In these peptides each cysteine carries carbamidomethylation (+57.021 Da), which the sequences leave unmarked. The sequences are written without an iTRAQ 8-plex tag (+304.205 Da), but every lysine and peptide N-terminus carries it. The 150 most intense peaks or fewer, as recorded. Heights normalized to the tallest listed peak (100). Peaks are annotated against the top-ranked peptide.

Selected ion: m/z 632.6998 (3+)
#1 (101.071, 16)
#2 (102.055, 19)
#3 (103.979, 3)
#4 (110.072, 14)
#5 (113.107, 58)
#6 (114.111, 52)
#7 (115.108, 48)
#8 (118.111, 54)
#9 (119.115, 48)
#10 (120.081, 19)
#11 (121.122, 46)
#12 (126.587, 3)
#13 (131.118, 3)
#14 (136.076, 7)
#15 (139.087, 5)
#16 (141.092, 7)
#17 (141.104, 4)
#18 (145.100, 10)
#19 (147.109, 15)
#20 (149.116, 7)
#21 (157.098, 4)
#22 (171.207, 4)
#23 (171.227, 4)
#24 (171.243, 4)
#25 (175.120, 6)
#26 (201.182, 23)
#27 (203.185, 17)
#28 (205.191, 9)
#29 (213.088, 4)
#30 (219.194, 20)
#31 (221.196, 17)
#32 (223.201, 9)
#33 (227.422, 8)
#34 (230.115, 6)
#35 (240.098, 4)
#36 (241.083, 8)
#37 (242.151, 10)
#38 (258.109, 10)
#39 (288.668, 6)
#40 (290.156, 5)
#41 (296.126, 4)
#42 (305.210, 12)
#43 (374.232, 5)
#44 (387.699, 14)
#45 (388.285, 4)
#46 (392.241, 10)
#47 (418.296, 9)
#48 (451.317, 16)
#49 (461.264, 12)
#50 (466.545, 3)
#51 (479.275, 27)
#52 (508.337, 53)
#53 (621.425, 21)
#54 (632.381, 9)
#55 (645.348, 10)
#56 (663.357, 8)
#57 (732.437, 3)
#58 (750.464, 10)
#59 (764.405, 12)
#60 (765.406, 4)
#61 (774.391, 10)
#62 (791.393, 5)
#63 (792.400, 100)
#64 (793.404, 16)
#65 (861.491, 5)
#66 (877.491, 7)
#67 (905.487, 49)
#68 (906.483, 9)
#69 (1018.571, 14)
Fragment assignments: 792.400: b5; 113.107: reporter; 118.111: reporter; 508.337: y2; 114.111: reporter; 905.487: b6; 119.115: reporter; 115.108: reporter; 121.122: reporter; 479.275: b2; 621.425: y3; 102.055: E immonium; 101.071: Q immonium; 793.404: b5 isotope; 451.317: y1; 1018.571: b7; 764.405: a5; 305.210: whole tag; 461.264: b2-H2O; 258.109: int. QE; 774.391: b5-H2O; 645.348: b4-H2O; 392.241: b1; 242.151: int. LQ; 750.464: y4; 906.483: b6 isotope; 663.357: b4; 877.491: a6; 230.115: int. QE-CO; 861.491: y5-NH3; 240.098: int. QE-H2O; 765.406: a5 isotope
Likeliest peptide: SSPSEILQELGK
Conf.: 99%
PTMs: only the fixed ones; Molecular formula: C69[13C]14H142N20[15N]2O27; Intensity explained: 72%; Protein: glutaminase (GLS, A0A452DX27); Protein positions: 72-83; Neutral mass: 1895.078 Da; Peptide ends: one end was not made by the enzyme

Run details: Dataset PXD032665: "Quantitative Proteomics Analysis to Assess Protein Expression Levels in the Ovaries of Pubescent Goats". Species sampled: Capra hircus. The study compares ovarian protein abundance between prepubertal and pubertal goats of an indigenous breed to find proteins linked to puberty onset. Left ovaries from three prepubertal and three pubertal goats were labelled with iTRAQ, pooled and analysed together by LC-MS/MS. Protein cleavage by trypsin. MS/MS acquired on Q Exactive HF.